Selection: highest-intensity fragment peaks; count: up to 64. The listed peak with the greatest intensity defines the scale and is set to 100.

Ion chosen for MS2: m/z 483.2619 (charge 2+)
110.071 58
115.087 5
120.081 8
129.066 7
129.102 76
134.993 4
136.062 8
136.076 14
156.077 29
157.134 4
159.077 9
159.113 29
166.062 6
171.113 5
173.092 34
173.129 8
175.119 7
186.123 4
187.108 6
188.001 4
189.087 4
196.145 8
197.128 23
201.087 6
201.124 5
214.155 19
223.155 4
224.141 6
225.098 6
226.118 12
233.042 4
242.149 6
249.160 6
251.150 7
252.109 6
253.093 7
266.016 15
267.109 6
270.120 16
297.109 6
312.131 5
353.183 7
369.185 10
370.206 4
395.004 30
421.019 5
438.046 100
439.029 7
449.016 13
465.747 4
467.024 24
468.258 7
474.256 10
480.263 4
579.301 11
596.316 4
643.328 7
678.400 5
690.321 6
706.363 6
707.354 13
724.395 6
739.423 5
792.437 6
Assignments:
y1 +H 156.077
y2 +N 270.120
y3 +V 369.185
y4 +V 468.258
y5 +Q 596.316
b2 +QI 242.149
b3 +Q 370.206
y2-H2O 252.109
y2-NH3 253.093
y4-NH3²⁺ 226.118
y6-NH3 707.354
b2-H2O 224.141
b3-NH3 353.183
b4-H2O 480.263
b6-H2O 678.400
b7-H2O 792.437
a2 214.155
p-H2O²⁺ 474.256
imm H 110.071
Likeliest peptide: QIQQVVNH
Est. probability: 99%
Also possible: -
Backbone bonds with an ion: 6 of 7
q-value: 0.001
Source protein: Importin subunit alpha-1 (KPNA2, P52292)
Protein positions: 369-376
Precursor neutral mass: 964.509 Da

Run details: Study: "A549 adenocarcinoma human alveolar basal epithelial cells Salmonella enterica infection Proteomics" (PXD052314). Species in the dataset: Escherichia coli and Homo sapiens. Sample conditions: strain: A549; material: cells. Measurement was carried out with no protease digestion. The measurements used Orbitrap Exploris 480 as the mass spectrometer and HCD for fragmentation.